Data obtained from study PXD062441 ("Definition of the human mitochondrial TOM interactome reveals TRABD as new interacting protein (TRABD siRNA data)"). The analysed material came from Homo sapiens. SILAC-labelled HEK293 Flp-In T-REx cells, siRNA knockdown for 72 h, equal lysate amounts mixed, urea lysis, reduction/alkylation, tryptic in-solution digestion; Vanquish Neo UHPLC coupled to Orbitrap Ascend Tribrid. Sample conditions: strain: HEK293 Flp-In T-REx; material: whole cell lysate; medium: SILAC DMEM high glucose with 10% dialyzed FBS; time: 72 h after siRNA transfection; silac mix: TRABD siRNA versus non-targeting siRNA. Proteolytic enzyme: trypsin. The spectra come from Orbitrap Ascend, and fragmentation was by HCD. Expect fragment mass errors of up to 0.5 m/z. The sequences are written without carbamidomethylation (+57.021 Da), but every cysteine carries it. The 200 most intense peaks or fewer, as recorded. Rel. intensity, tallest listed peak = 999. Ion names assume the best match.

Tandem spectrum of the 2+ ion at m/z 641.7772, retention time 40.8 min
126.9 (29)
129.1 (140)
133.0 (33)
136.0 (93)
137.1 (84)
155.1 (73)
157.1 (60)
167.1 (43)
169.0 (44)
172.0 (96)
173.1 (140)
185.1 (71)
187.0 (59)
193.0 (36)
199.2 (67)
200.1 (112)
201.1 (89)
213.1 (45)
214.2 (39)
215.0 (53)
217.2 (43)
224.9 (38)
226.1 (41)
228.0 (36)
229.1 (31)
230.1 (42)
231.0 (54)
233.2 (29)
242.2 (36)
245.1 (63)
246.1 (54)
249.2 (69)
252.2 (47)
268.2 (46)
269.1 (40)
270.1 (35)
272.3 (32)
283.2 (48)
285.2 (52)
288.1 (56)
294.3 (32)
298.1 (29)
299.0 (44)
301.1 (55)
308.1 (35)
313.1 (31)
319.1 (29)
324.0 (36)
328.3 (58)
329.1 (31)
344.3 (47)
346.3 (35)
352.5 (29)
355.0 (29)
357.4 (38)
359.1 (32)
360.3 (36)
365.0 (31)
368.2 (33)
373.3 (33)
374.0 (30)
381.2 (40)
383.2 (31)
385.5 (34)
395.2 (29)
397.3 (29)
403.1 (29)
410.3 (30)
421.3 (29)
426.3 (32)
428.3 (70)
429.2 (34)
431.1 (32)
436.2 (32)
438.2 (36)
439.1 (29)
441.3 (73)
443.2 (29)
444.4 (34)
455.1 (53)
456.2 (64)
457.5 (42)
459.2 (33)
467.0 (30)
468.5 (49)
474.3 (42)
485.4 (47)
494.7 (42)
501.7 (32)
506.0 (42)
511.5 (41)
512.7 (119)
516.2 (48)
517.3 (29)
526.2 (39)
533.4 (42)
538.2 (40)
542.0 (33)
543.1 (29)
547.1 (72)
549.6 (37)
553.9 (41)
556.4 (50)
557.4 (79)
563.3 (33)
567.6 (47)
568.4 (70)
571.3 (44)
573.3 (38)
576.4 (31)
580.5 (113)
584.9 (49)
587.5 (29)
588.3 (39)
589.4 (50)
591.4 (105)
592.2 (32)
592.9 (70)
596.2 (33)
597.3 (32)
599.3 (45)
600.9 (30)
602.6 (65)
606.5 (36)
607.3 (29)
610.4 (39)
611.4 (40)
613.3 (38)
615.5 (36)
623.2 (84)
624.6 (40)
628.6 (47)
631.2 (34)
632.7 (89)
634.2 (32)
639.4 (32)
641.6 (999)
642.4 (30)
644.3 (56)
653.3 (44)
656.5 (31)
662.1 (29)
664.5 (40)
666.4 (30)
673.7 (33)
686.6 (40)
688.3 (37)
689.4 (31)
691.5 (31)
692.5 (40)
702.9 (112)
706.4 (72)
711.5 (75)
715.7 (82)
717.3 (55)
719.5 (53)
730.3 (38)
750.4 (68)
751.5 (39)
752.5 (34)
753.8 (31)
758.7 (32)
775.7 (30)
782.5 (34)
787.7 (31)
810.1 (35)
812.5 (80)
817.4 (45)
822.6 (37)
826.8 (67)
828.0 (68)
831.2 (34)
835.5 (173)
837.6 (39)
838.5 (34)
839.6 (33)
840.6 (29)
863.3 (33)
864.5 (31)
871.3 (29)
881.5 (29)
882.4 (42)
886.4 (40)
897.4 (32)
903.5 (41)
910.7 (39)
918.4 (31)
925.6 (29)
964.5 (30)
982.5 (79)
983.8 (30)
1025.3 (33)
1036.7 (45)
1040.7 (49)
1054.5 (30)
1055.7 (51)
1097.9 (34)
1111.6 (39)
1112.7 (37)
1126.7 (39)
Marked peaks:
y2 +LK[Label:13C(6)15N(2)]: 268.2
y3 +C: 428.3
y4 +Y: 591.4
y5 +D: 706.4
y6 +E: 835.5
y7 +F: 982.5
y8 +E: 1111.6
b2 +GN: 172.0
b3 +E: 301.1
y3-H2O: 410.3
b3-H2O: 283.2
precursor-H2O(2+): 632.7
immonium Y: 136.0
Ranking:
- GNEFEDYCLK[Label:13C(6)15N(2)]: 0.99
Modified residues: a heavy SILAC label on K10
Theoretical neutral mass: 1281.5427 Da
Mass error: -2.2 ppm
Share of listed intensity explained: 10%
Stretches of unproven order: G1-N2, L9-K10